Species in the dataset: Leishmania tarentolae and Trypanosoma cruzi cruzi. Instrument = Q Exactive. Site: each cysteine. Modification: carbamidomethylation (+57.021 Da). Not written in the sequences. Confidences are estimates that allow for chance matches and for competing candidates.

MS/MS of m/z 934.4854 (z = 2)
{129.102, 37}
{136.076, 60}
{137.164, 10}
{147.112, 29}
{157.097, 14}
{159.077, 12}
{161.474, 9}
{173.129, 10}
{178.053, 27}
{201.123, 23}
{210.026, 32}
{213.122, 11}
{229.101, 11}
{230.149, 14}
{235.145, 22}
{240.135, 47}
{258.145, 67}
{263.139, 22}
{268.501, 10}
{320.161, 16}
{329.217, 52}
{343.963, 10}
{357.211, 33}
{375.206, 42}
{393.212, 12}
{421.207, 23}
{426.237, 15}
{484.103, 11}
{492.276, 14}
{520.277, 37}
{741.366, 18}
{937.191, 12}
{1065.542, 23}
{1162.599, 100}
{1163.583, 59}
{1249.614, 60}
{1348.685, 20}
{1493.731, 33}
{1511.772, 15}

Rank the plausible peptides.
VTGVYVSPPQVCYLSAK (confidence 99%)

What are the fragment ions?
129.102  y1-H2O
136.076  immonium Y
147.112  y1
157.097  int GV
159.077  int TG
173.129  a2
201.123  b2
230.149  a3
235.145  int VY-CO
240.135  b3-H2O
258.145  b3
263.139  int VY
320.161  int GVY
329.217  a4
357.211  b4
421.207  int TGVY
492.276  a5
520.277  b5
741.366  y6
1065.542  y9
1162.599  y10
1163.583  y10 iso1
1249.614  y11
1348.685  y12
1493.731  y13-H2O
1511.772  y13

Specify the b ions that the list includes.
b2, b3, b4 and b5.